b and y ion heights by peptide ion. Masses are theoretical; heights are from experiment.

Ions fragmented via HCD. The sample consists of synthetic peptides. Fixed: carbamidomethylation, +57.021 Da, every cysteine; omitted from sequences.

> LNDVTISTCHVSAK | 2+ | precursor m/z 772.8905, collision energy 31
147.113	9 y1
218.150	4 y2
228.134	28 b2
305.182	20 y3
343.161	98 b3
404.250	4 y4
442.230	5 b4
445.213	4 y8^2
541.309	14 y5
543.277	5 b5
552.279	9 y10^2
601.814	4 y11^2
659.327	5 y12^2
701.340	9 y6
716.348	9 y13^2
802.388	22 y7
889.420	86 y8
1002.504	51 y9
1103.551	100 y10
1202.620	12 y11
1317.647	16 y12

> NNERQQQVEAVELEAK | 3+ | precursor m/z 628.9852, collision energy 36
147.113	24 y1
218.150	70 y2
229.093	23 b2
321.651	17 b5^2
344.697	3 y6^2
347.193	31 y3
358.136	8 b3
385.681	43 b6^2
449.710	30 b7^2
460.277	61 y4
499.244	8 b8^2
563.765	3 b9^2
589.319	61 y5
599.284	4 b10^2
642.295	31 b5
688.388	48 y6
759.425	77 y7
764.410	3 y13^2
770.354	71 b6
828.931	12 y14^2
888.467	100 y8
898.413	70 b7
987.536	35 y9
997.481	13 b8
1126.524	8 b9
1197.561	7 b10

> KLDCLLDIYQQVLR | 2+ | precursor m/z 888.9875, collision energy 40
175.119	63 y1
242.186	16 b2
288.203	21 y2
357.213	30 b3
387.271	14 y3
515.330	15 y4
517.244	7 b4
630.328	10 b5
643.389	21 y5
743.412	8 b6
806.452	56 y6
858.439	12 b7
919.536	100 y7
971.523	5 b8
1034.563	77 y8
1134.586	3 b9
1147.647	70 y9
1260.731	25 y10
1420.762	15 y11
1535.789	7 y12

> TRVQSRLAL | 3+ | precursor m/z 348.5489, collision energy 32
132.102	23 y1
203.139	3 y2
258.156	15 b2
357.224	8 b3
364.712	100 b6^2
421.254	19 b7^2
456.772	13 b8^2
471.796	5 y8^2
485.283	6 b4
559.356	16 y5
572.315	5 b5
687.415	3 y6

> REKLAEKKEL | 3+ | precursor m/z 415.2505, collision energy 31
132.102	33 y1
264.169	28 b4^2
286.151	20 b2
299.687	11 b5^2
359.211	10 y6^2
389.239	29 y3
414.246	100 b3
428.256	27 b7^2
492.303	35 b8^2
517.334	17 y4
527.330	13 b4
556.825	29 b9^2
646.377	8 y5
717.414	16 y6
727.410	29 b6
855.505	33 b7

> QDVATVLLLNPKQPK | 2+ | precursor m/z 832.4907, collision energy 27
147.113	2 y1
244.093	18 b2
244.166	61 y2
343.161	29 b3
372.224	13 y3
414.198	17 b4
515.246	4 b5
597.372	34 y5
614.314	13 b6
661.414	7 y12^2
727.398	14 b7
768.461	4 y14^2
824.499	100 y7
840.483	10 b8
937.583	46 y8
953.567	7 b9
1050.667	75 y9
1149.735	25 y10
1250.783	28 y11
1292.757	4 b12
1321.820	22 y12
1420.816	23 b13

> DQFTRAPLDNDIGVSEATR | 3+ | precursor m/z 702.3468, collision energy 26
175.119	1 y1
244.093	17 b2
276.167	1 y2
347.204	3 y3
391.161	3 b3
408.704	1 b7^2
416.730	4 y8^2
465.246	1 b8^2
476.246	5 y4
492.209	1 b4
522.759	2 b9^2
563.278	30 y5
579.781	3 b10^2
637.294	22 b11^2
648.310	6 b5
662.347	11 y6
693.847	10 y13^2
719.368	100 y7
722.347	7 b13^2
729.365	2 y14^2
771.881	2 b14^2
807.416	3 y15^2
832.452	13 y8
857.940	8 y16^2
929.484	7 b8
931.474	24 y17^2
947.479	5 y9
1044.511	6 b9
1061.522	3 y10
1158.554	2 b10
1176.549	2 y11
1273.581	21 b11
1386.686	1 y13
1443.686	2 b13

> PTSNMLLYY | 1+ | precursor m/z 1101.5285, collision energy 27
199.108	3 b2
286.140	5 b3
345.145	3 y2
400.183	25 b4
531.223	59 b5
644.307	100 b6
702.353	1 y5
757.391	85 b7
903.428	21 y7
920.455	47 b8

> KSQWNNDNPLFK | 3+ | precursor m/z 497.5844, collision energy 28
147.113	30 y1
216.134	9 b2
252.663	28 y4^2
265.640	4 b4^2
294.181	49 y2
322.661	2 b5^2
344.193	24 b3
379.683	8 b6^2
407.265	17 y3
437.196	3 b7^2
494.218	4 b8^2
504.318	100 y4
530.272	16 b4
618.361	40 y5
644.315	16 b5
733.388	31 y6
758.358	7 b6
847.431	23 y7
873.385	25 b7
961.474	7 y8
987.428	13 b8

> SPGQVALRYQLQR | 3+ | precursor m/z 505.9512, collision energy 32
175.119	4 y1
185.092	7 b2
242.114	2 b3
370.172	2 b4
432.246	1 y6^2
488.788	4 y7^2
524.307	22 y8^2
573.841	33 y9^2
637.870	23 y10^2
666.381	100 y11^2
671.367	1 b12^2
707.383	3 y5
714.907	10 y12^2